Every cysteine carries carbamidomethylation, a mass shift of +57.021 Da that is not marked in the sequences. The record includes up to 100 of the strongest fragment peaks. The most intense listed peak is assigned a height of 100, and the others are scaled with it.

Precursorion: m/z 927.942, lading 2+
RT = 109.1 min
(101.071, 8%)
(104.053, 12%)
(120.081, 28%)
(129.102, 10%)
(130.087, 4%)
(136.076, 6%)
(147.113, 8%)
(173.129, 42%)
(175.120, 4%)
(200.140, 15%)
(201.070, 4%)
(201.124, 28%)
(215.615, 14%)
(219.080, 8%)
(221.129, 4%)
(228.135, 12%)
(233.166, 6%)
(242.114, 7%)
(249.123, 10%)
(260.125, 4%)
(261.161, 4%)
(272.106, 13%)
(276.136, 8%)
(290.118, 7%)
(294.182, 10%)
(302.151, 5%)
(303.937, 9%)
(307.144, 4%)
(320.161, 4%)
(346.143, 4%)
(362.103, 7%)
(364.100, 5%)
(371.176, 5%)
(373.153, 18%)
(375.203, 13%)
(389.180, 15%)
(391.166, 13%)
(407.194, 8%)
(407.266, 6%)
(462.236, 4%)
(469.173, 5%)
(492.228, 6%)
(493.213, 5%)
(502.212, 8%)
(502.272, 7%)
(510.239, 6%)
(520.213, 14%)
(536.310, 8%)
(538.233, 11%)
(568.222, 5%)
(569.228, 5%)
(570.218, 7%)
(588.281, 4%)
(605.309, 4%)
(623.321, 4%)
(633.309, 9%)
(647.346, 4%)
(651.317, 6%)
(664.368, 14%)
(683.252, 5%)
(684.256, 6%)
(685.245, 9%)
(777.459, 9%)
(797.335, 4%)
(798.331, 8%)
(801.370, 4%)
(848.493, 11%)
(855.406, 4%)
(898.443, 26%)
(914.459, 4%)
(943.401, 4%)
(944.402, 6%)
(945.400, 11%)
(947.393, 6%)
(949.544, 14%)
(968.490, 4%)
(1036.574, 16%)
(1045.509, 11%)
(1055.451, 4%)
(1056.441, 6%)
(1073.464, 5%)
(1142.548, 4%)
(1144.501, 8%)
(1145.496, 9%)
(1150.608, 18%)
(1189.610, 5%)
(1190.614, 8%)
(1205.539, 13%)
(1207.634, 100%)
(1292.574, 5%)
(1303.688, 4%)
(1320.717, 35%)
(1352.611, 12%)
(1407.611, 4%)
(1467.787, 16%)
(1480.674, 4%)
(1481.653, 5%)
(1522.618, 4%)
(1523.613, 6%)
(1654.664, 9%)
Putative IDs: {"NLFQFCFPAAYYASR": "90%"}
Modifications: only the fixed ones | Molecular formula: C88H119N21O22S | Bond coverage: 7 of 14 | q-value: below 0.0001 | Source protein: Glucose-6-phosphatase 3 (G6pc3, Q6NSQ9) | Observed mass: 1853.869 Da | Residues whose order the peaks leave open: N1-L2, P8-S14
Peak identities:
m/z 101.071: imm(Q)
m/z 120.081: imm(F)
m/z 136.076: imm(Y)
m/z 175.120: y1
m/z 200.140: a2
m/z 228.135: b2
m/z 375.203: b3
m/z 633.309: b5-NH3
m/z 898.443: y8
m/z 1045.509: y9
m/z 1205.539: y10
m/z 1352.611: y11
m/z 1480.674: y12

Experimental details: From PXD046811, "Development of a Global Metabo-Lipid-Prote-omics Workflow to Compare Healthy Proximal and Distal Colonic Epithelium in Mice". This sample is of Mus musculus origin. Protein cleavage by trypsin. The measurements used Q Exactive HF-X as the mass spectrometer and HCD for fragmentation.